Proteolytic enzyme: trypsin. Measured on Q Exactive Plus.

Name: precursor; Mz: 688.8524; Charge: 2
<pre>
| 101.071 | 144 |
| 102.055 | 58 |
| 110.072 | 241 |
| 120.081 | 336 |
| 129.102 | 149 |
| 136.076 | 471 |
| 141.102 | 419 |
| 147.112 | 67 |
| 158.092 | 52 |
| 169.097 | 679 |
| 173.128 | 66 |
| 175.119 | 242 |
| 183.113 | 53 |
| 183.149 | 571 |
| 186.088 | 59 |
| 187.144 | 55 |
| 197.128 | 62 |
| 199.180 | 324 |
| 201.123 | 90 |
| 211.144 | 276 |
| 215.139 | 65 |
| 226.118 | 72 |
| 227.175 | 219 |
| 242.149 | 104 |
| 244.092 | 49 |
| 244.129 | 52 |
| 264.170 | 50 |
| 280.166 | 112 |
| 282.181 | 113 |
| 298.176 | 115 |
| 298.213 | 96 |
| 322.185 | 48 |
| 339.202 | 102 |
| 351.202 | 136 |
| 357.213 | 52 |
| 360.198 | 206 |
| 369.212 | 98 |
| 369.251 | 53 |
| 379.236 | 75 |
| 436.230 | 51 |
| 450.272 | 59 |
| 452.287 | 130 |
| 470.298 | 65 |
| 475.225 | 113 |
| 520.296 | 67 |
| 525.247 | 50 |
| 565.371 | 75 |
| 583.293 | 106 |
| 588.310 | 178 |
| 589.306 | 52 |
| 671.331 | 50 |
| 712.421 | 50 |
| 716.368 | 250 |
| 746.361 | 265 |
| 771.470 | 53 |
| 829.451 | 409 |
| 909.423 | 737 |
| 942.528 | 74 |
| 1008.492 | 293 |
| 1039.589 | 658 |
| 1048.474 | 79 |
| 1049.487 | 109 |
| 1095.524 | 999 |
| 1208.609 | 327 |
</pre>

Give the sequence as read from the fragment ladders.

The precursor has m/z 688.8524 and charge 2+, which gives a neutral mass of 1375.690 Da.

From a start of water plus a proton (19.018), the y ions read from the C-terminal end:
y1 175.119: +156.101 = R
y2 322.185: +147.066 = F
y3 436.230: +114.045 = N
y4 583.293: +147.063 = F
y5 746.361: +163.068 = Y
y6 909.423: +163.062 = Y
y7 1008.492: +99.069 = V
y8 1095.524: +87.032 = S
y9 1208.609: +113.085 = L/I
MH+ - last y ion: 168.09 = a mass that would fit A + P

From the N-terminus, the b series, with one proton (1.007) as its origin:
b2 169.097: +168.090 = a mass that would fit A + P
b3 282.181: +113.084 = L/I
b4 369.212: +87.031 = S

Together the steps give (168.090 Da)LSVYYFNFR, with each open stretch written as its mass. Mass does not tell L from I, so L stands for either.

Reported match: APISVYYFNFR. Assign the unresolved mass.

AP weighs 168.090, for the gap of 168.090.
Peptide mass: 1375.692 Da (calculated).

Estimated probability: 99%
Assigned peaks: 175.119 [y1] | 322.185 [y2] | 436.230 [y3] | 583.293 [y4] | 746.361 [y5] | 909.423 [y6] | 1008.492 [y7] | 1095.524 [y8] | 1208.609 [y9] | 169.097 [b2] | 282.181 [b3] | 369.212 [b4] | 158.092 [y1-NH3] | 264.170 [b3-H2O] | 351.202 [b4-H2O] | 450.272 [b5-H2O] | 141.102 [a2] | 173.128 [internal IS-CO] | 183.113 [internal IS-H2O] | 183.149 [internal PI-CO] | 201.123 [internal IS] | 211.144 [internal PI] | 280.166 [internal PIS-H2O] | 298.176 [internal PIS] | 120.081 [immonium F] | 136.076 [immonium Y]